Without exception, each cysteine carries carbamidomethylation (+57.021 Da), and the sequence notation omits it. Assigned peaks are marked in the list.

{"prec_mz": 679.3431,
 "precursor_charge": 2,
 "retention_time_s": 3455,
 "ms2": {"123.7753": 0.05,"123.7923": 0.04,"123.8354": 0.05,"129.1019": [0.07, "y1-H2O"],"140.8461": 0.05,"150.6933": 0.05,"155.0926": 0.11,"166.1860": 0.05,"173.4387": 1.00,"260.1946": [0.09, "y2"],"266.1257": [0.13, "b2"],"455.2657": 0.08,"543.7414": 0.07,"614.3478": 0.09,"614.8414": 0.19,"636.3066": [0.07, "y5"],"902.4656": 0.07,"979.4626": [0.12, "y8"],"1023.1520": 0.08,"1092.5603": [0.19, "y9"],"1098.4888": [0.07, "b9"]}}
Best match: HQLLTETCDLK (fairly confident, 90%)
PTMs: only the fixed ones
Precursor error: +0.7 ppm
Bonds covered: 4 of 10
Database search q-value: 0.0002
Stretches of unproven order: H1-Q2, L4-E6, T7-D9, L10-K11

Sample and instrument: Organism(s): Mus musculus. Experimental condition: material: testis lysate; treatment: SLX/SLXL1 antibody immunoprecipitation. The enzyme used for digestion was trypsin. Ion dissociation was performed by HCD.